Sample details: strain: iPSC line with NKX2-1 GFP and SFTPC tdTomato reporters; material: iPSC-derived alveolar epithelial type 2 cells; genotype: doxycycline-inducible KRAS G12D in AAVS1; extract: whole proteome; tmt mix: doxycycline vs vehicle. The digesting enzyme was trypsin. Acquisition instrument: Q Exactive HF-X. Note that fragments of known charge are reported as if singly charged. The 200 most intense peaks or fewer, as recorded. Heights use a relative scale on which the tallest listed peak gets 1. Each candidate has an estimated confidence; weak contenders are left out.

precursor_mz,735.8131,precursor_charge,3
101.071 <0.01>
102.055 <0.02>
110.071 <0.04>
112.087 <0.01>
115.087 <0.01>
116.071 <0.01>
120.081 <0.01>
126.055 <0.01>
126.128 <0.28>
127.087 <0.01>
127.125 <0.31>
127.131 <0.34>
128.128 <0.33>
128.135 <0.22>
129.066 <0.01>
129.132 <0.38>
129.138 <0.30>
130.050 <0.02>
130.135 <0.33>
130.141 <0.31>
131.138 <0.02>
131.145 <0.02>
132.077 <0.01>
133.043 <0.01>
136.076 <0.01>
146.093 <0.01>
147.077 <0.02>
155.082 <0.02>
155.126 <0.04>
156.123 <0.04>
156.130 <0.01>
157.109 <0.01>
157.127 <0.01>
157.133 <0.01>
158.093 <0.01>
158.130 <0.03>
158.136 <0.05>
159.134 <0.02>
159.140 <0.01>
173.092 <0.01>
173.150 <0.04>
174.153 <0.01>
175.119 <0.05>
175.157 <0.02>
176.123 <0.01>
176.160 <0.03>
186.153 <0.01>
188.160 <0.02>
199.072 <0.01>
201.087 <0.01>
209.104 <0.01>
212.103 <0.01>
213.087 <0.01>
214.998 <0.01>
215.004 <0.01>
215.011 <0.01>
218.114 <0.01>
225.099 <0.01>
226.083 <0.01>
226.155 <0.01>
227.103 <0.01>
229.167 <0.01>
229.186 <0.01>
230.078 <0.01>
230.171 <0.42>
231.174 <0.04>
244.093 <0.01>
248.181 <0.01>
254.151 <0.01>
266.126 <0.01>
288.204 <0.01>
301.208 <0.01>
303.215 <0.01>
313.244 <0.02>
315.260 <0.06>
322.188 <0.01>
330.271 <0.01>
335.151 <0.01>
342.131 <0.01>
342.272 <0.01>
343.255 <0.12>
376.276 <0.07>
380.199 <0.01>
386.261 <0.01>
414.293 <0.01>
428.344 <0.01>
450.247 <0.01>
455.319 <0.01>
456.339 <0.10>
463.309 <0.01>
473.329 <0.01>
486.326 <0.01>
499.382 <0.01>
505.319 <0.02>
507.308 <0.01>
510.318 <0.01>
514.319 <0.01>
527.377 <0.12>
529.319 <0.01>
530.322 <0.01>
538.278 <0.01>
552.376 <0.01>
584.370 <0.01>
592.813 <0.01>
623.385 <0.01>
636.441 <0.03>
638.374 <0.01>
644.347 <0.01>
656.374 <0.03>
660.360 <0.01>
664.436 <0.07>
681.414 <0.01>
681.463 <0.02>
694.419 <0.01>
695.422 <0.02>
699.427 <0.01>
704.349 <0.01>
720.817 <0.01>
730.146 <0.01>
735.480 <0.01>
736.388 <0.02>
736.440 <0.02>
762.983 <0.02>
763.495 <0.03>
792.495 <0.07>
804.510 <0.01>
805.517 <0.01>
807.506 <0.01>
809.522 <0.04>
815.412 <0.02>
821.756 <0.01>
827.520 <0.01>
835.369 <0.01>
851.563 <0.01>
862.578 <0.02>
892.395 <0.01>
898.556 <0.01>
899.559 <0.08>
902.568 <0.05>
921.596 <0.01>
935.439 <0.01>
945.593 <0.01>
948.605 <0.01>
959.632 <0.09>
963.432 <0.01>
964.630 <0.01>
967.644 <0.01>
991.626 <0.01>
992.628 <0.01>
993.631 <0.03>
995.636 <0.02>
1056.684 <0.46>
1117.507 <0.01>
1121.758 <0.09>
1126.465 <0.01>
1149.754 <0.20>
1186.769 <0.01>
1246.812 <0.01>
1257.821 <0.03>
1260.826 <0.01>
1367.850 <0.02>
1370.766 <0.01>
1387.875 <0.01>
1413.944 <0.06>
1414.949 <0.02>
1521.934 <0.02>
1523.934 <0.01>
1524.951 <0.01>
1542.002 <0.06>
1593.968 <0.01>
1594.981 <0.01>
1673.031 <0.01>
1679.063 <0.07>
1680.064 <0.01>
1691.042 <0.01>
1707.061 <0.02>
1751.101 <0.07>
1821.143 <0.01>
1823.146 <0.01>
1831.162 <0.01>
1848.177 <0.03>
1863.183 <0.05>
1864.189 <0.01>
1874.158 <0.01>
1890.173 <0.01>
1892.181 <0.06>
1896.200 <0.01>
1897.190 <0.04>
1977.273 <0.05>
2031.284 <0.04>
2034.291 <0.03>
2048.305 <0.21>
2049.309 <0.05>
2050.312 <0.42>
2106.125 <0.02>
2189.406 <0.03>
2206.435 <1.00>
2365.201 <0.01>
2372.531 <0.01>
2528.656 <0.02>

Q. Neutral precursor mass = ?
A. Result 2204.417 Da; calc: (m/z − 1.00728) × 3.

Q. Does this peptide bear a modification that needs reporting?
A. Yes, report a TMT 6/10/11-plex tag on the N-terminus, a TMT 6/10/11-plex tag on K6, a TMT 6/10/11-plex tag on K9 and a TMT 6/10/11-plex tag on K11.

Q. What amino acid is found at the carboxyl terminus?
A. Lysine, symbol K.

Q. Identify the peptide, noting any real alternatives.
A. [TMT6plex]-LLAHQK[TMT6plex]PPK[TMT6plex]EK[TMT6plex] (high, 99%)

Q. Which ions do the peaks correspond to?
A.
* 376.276 = y1
* 505.319 = y2
* 862.578 = y3
* 959.632 = y4
* 1056.684 = y5
* 1413.944 = y6
* 1542.002 = y7
* 1679.063 = y8
* 1863.183 = y10
* 343.255 = b1
* 456.339 = b2
* 527.377 = b3
* 664.436 = b4
* 792.495 = b5
* 1149.754 = b6
* 1246.812 = b7
* 315.260 = a1
* 428.344 = a2
* 499.382 = a3
* 636.441 = a4
* 1121.758 = a6
* 730.146 = precursor-NH3 3+
* 322.188 = int(LAH)
* 450.247 = int(LAHQ)
* 552.376 = int(K[TMT6plex]PP)
* 623.385 = int(HQK[TMT6plex])
* 681.414 = int(PPK[TMT6plex]E)
* 694.419 = int(AHQK[TMT6plex])
* 101.071 = immonium Q
* 102.055 = immonium E
* 110.071 = immonium H
* 230.171 = cleaved tag
* 126.128 = reporter
* 127.125 = reporter
* 127.131 = reporter
* 128.128 = reporter
* 128.135 = reporter
* 129.132 = reporter
* 129.138 = reporter
* 130.135 = reporter
* 130.141 = reporter
* 131.138 = reporter
* 131.145 = reporter
* 231.174 = cleaved tag M+1
* 1414.949 = y6 M+1
* 1680.064 = y8 M+1
* 1864.189 = y10 M+1

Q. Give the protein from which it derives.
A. ATP-dependent 6-phosphofructokinase, liver type (PFKL, P17858), residues 387 to 397.

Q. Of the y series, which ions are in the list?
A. y1, y2, y3, y4, y5, y6, y7, y8 and y10.

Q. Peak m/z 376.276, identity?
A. Peak m/z 376.276 -> y1: the last residue (K), charge 1+.

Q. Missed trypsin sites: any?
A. 1 (after K9).